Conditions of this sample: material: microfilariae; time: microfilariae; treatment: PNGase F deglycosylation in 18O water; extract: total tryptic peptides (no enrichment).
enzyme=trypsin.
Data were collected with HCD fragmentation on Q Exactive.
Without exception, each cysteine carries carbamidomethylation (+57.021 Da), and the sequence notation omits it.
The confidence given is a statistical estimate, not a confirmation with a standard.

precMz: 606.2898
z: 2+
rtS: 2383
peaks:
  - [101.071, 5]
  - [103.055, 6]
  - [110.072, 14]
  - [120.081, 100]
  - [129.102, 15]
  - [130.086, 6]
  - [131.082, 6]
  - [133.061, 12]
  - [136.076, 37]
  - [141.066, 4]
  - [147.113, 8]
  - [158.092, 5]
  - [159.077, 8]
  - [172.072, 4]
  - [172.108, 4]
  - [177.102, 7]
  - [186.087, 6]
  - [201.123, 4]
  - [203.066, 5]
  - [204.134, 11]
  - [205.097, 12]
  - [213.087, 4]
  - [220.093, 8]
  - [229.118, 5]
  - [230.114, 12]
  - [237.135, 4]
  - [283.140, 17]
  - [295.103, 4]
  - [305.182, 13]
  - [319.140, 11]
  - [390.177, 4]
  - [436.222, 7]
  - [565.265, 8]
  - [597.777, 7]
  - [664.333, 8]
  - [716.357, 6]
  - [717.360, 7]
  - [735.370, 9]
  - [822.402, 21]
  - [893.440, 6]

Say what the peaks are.
120.08: imm F, 129.10: y1-H2O, 130.09: y1-NH3, 131.08: internal-AS-CO, 141.07: internal-AS-H2O, 147.11: y1, 158.09: internal-NA-CO, 159.08: internal-AS, 172.07: internal-GN, 177.10: a2, 186.09: internal-NA, 201.12: internal-VE-CO, 204.13: y2, 205.10: b2, 229.12: internal-VE, 230.11: internal-ASA, 305.18: y3, 319.14: b3, 390.18: b4, 436.22: y4, 565.27: y5, 597.78: parent-NH3²⁺, 664.33: y6, 717.36: y7-H2O, 735.37: y7, 822.40: y8, 893.44: y9

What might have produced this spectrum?
FGNASAVEMTGK 0.99

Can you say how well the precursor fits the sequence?
Expected m/z 606.2899; deviation -0.1 ppm.

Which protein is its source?
Bm2512 (bma-tppp-1, A0A0J9Y5E9), residues 36 to 47.

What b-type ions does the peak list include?
b2, b3 and b4.

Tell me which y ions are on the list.
y1, y2, y3, y4, y5, y6, y7, y8 and y9.